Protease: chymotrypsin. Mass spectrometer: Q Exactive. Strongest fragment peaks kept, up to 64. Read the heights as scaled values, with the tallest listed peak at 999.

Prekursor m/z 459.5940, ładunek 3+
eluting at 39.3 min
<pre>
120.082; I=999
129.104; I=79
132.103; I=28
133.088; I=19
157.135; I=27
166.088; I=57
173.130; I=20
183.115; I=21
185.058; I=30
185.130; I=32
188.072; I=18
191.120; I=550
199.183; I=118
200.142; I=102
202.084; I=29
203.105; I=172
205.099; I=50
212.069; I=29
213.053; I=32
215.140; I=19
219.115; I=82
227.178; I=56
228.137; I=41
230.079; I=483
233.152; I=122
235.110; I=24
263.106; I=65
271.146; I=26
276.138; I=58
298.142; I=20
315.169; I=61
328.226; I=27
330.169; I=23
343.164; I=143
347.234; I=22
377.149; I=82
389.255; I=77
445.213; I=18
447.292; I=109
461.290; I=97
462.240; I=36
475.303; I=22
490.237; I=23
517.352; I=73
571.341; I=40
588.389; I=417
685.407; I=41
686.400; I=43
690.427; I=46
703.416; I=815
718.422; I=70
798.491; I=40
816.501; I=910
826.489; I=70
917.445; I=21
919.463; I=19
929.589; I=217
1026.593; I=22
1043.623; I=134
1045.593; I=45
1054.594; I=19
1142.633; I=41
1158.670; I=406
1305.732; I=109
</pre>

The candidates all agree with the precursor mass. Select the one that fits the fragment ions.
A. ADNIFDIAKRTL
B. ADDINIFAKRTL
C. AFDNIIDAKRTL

Result: C, AFDNIIDAKRTL. Matched b and y ions per candidate: 7 for A, 6 for B and 12 for C.

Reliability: near certain
Identified fragments:
ion	m/z
imm F	120.08
y7	816.50
y6	703.42
a2	191.12
int. DN	230.08
y5	588.39
y10	1158.67
y8	929.59
int. DNI	343.16
y9	1043.62
y2	233.15
int. II-CO	199.18
y11	1305.73
int. AK	200.14
b2	219.12
int. FDN	377.15
y3	389.26
y4	517.35
int. FD	263.11
int. DAK	315.17
int. II	227.18
int. NI	228.14
y6-H2O	685.41
y7-H2O	798.49
int. DN-CO	202.08
y1	132.10
int. FD-CO	235.11
int. FDNI	490.24
y2-H2O	215.14